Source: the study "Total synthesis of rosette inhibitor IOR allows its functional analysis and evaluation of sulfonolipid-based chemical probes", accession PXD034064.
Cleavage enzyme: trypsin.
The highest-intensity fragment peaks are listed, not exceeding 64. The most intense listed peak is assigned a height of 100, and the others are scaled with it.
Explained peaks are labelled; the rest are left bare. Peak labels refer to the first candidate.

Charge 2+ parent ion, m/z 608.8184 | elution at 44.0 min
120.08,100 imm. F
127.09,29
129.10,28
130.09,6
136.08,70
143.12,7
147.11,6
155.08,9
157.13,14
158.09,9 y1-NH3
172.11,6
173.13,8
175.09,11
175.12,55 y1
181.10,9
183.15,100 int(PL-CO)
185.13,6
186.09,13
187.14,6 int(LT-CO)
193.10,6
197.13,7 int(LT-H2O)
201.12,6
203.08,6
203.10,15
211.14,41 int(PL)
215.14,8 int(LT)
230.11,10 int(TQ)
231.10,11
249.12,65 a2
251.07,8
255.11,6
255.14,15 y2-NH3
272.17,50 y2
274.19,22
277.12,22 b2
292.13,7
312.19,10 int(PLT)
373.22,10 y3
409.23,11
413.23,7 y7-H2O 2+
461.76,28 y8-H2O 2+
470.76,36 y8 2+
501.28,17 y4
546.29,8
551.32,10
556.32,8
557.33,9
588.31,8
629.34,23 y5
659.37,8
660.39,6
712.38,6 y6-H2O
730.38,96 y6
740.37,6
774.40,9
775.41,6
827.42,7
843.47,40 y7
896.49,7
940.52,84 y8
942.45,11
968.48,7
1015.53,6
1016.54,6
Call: FEPLTQQTPR (secure, 99%)
Modified residues: none
Elemental formula: C54H85N15O17
Intensity explained: 66%
Bond coverage: 8 of 9
Protein: Nucleotidyl transferase domain-containing protein (PTSG_12073, F2U6H0)
Precursor neutral mass: 1215.622 Da
Stretches of unproven order: F1-E2